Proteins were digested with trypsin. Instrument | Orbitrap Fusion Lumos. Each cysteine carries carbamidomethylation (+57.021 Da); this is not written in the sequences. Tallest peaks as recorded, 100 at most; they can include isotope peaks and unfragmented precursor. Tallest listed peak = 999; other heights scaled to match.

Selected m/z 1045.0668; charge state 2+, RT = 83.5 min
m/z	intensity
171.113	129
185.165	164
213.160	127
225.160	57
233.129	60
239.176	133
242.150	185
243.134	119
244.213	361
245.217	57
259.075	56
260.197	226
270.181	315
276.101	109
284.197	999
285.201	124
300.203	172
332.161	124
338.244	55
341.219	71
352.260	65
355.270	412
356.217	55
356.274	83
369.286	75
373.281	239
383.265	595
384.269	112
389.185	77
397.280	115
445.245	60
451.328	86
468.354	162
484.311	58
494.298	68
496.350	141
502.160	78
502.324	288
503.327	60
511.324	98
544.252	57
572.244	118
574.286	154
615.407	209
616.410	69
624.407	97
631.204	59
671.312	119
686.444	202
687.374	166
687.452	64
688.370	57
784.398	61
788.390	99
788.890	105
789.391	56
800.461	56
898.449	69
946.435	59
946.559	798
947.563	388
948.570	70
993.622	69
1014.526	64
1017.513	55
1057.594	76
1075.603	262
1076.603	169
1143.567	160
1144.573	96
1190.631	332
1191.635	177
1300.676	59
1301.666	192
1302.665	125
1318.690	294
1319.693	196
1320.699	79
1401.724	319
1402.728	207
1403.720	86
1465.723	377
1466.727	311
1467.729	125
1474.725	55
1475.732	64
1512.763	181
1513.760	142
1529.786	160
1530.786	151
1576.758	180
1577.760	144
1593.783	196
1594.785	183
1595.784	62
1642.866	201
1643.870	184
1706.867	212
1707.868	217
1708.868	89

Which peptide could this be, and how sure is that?
LGLVLQM[Oxidation]QDEPYALELIK, 0.99

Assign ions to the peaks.
260.197 is y(2), 373.281 is y(3), 502.324 is y(4), 615.407 is y(5), 686.444 is y(6), 946.559 is y(8), 1075.603 is y(9), 1190.631 is y(10), 1318.690 is y(11), 1465.723 is y(12), 1593.783 is y(13), 1706.867 is y(14), 171.113 is b(2), 284.197 is b(3), 383.265 is b(4), 496.350 is b(5), 624.407 is b(6), 1014.526 is b(9), 1143.567 is b(10), 1474.725 is b(13), 355.270 is y(3)-H2O, 484.311 is y(4)-H2O, 1057.594 is y(9)-H2O, 1300.676 is y(11)-H2O, 1301.666 is y(11)-NH3, 1401.724 is y(12)-CH4SO, 1529.786 is y(13)-CH4SO, 1576.758 is y(13)-NH3, 788.390 is y(13)-H2O^2, 1642.866 is y(14)-CH4SO, 468.354 is a(5), 185.165 is int. LV-CO, 213.160 is int. LV, 242.150 is int. LQ, 243.134 is int. LE, 270.181 is int. GLV, 276.101 is int. QM[Oxidation], 332.161 is int. PYA, 341.219 is int. VLQ, 356.217 is int. LEL, 389.185 is int. LQM[Oxidation], 445.245 is int. PYAL, 574.286 is int. PYALE, 687.374 is int. PYALEL, 285.201 is b(3) isotope, 356.274 is y(3)-H2O isotope, 384.269 is b(4) isotope, 503.327 is y(4) isotope, 616.410 is y(5) isotope, 687.452 is y(6) isotope, 788.890 is y(13)-H2O^2 isotope, 789.391 is y(13)-H2O^2 2nd isotope, 947.563 is y(8) isotope, 948.570 is y(8) 2nd isotope, 1076.603 is y(9) isotope, 1144.573 is b(10) isotope, 1191.635 is y(10) isotope, 1302.665 is y(11)-NH3 isotope, 1319.693 is y(11) isotope, 1320.699 is y(11) 2nd isotope, 1402.728 is y(12)-CH4SO isotope, 1403.720 is y(12)-CH4SO 2nd isotope, 1466.727 is y(12) isotope, 1467.729 is y(12) 2nd isotope, 1475.732 is b(13) isotope, 1530.786 is y(13)-CH4SO isotope, 1577.760 is y(13)-NH3 isotope, 1594.785 is y(13) isotope, 1595.784 is y(13) 2nd isotope, 1643.870 is y(14)-CH4SO isotope, 1707.868 is y(14) isotope, 1708.868 is y(14) 2nd isotope

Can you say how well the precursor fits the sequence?
That is an error of +0.7 ppm, since the calculated m/z is 1045.0661.

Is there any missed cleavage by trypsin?
There are none.

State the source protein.
Uncharacterized protein (EHI_177440, C4LY47), residues 877 to 894 (not unique: other genes encoding it, 1).

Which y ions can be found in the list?
y2, y3, y4, y5, y6, y8, y9, y10, y11, y12, y13 and y14.